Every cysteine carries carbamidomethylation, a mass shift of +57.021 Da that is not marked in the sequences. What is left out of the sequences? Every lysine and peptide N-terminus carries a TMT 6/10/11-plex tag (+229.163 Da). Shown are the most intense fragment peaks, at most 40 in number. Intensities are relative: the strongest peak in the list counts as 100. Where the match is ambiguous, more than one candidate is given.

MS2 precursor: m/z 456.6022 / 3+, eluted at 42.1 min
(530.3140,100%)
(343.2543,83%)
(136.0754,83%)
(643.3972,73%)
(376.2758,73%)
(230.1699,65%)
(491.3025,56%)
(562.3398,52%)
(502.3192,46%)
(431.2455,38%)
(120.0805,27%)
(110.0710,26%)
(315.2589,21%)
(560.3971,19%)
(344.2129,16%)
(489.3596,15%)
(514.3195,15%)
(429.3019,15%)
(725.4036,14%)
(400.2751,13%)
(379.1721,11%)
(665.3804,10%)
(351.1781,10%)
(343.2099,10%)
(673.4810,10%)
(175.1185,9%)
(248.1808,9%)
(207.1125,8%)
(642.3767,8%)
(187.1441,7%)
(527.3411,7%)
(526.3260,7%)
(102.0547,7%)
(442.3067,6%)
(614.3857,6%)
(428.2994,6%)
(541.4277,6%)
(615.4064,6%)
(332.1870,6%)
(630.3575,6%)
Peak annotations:
y1 +K: 376.28
y2 +D: 491.30
y3 +A: 562.34
y4 +Y: 725.40
b3 +SGG: 431.25
b4 +V: 530.31
b5 +L: 643.40
a4: 502.32
a5: 615.41
immonium Y: 136.08
tag ion: 230.17
Suggested sequence: SGGVLYADK
ID confidence: 99%
Formula: C56[13C]8H104N12[15N]2O18 | Error: -1.1 ppm | Share of listed intensity explained: 60% | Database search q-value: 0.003 | Source protein: FAD dependent oxidoreductase domain-containing protein (PIPOX, A0ABI8ALK1) | Protein positions: 145-153 | Neutral mass: 1366.785 Da | Order not shown by the fragments: S1-G3

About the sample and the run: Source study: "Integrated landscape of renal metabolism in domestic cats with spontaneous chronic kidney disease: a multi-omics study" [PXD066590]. The sample comes from Felis catus. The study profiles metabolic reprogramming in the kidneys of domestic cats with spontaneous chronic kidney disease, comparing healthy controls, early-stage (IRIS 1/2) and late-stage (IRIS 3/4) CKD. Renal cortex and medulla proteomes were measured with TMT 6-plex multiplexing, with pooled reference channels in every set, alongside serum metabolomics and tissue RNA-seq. Sample details: material: kidney medulla. Cleavage enzyme: trypsin. Instrument: Orbitrap Fusion Lumos.